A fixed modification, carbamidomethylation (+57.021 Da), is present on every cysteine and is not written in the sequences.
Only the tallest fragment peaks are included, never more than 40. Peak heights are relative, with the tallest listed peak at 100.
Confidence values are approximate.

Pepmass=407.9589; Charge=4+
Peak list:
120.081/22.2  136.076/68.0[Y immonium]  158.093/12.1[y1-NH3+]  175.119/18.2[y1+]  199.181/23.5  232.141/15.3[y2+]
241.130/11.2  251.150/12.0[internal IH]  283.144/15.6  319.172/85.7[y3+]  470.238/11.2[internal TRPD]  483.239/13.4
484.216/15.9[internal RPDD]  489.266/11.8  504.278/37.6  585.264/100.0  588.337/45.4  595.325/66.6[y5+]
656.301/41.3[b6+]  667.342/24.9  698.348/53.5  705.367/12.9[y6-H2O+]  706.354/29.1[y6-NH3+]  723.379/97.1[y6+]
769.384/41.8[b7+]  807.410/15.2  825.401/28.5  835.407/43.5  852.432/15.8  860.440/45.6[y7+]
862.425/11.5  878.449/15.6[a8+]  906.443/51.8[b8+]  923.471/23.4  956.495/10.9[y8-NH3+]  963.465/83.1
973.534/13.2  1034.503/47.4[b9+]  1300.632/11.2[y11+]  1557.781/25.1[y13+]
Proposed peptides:
* ATRPDDIHQLYSGR | very strong
Modified residues: none; Chemical formula: C69H109N23O23; Intensity explained: 55%; Protein match: Probable aminopeptidase NPEPL1 isoform X1 (LOC113494458, A0A7E5VJU0); Neutral mass: 1627.806 Da; Order not fixed by the main ion series: T2-R3, P4-D6, L10-Y11

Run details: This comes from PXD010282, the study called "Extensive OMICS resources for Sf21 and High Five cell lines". The study's record names Spodoptera frugiperda and Trichoplusia ni. Sample details: strain: High Five; material: cells; extract: tryptic peptides, high pH reversed-phase prefractionated; method: MaxQuant Andromeda peak list, HCD FTMS. Protein digestion was performed with trypsin. The peak lists were processed by MaxQuant, which moves fragments of known charge to their 1+ m/z.